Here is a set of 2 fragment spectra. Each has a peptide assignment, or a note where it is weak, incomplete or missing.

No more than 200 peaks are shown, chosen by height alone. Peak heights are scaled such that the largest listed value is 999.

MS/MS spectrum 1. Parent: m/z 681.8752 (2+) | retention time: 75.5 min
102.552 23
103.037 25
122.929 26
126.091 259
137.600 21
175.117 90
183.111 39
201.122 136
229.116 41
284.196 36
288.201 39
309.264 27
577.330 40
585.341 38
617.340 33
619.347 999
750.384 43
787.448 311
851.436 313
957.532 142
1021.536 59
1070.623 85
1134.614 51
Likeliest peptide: EVLK(+58.01)TM(+15.99)WLLR
Confidence in the match: tentative, 55%
Lower-ranked matches: EVLK(+58.01)TMW(+15.99)LLR (speculative, 15%)
Neutral mass: 1361.736 Da
Fragment ions under the best match: y1+ (175.117), a2+ (201.122), b2+ (229.116), y2+ (288.201), y9-CH4SO++ (585.341), y9++ (617.340), y7-CH4SO+ (957.532), y7+ (1021.536), y8-CH4SO+ (1070.623), y8+ (1134.614)

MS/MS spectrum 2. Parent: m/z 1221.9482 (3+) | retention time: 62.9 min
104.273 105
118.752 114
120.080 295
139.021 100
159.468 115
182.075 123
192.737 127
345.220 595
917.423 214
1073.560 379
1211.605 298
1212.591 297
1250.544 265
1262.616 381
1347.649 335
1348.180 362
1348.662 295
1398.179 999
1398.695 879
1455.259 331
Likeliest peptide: VSDDIPIRTWFPKENLFSFQTATTTM(+15.99)QAVFR selected as M+1
Confidence in the match: speculative, 25%
Lower-ranked matches: M(+15.99)VGTPRPPPVGHSFSRRNSAAPVENC(+57.02)TPLSSVSR (speculative, 20%)
Neutral mass: 3662.823 Da (M+1 peak)
Fragment ions under the best match: Imm-F (120.080), b18++ (1073.560), b23++ (1347.649), b24++ (1398.179), b24++ isotope (1398.695)

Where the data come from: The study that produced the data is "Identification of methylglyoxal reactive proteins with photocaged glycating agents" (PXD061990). Biological source: Homo sapiens. The digesting enzyme was trypsin. Measurements were performed with Q Exactive as the instrument.